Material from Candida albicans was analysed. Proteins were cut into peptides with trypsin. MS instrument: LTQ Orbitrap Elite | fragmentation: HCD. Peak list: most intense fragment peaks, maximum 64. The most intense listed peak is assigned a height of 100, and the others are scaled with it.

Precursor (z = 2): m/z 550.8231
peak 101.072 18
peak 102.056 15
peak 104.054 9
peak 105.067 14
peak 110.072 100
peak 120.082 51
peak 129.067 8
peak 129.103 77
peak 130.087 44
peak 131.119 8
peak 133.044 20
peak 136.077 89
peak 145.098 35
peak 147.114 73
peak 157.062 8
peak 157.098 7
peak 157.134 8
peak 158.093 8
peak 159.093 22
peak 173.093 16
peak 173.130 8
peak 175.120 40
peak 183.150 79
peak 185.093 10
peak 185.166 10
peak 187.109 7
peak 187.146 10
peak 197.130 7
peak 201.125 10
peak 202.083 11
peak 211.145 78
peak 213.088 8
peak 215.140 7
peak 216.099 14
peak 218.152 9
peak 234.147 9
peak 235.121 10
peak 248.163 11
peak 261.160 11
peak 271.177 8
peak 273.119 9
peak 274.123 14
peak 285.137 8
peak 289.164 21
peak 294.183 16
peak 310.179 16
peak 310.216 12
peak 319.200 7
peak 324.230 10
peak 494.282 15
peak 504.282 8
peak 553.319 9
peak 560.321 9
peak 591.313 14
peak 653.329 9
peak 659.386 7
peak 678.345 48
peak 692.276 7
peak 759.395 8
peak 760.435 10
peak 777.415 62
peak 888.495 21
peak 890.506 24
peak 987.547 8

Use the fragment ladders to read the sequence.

A precursor at m/z 550.8231 with charge 2+ means a neutral mass of 1099.632 Da.

For the y series, read from the C-terminus and start from water plus a proton (19.018):
y1 147.114: +128.096 = K
y2 248.163: +101.049 = T
y3 319.200: +71.037 = A
y 504.282: +185.082 = a gap (could be A + N, or G + Q, in either order)
y 591.313: +87.031 = S
y 678.345: +87.032 = S
y 777.415: +99.070 = V
y 890.506: +113.091 = L/I
y 987.547: +97.041 = P
Gap from the last y ion to MH+: 113.09 = L/I

b ions: N-terminus first, starting mass one proton (1.007):
b2 211.145: +210.138 = a gap (could be L/I + P, in either order)
b3 324.230: +113.085 = L/I

Combined: LPLVSS{185.082}ATK. These steps give only the mass of each gap. Read L as L or I.

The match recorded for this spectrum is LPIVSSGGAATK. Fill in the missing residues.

The gap of 185.082 is GGA, calculated 185.080.
Peptide mass: 1099.624 Da (calculated).

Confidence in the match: 99%
Peak annotations: y1 = 147.11, y2 = 248.16, y3 = 319.20, y6 = 504.28, y7 = 591.31, y8 = 678.35, y9 = 777.42, y10 = 890.51, y11 = 987.55, y11(2+) = 494.28, b2 = 211.15, b3 = 324.23, y1-H2O = 129.10, y1-NH3 = 130.09, a2 = 183.15, int. SGG = 202.08, int. SGGA = 273.12, int. PIV = 310.22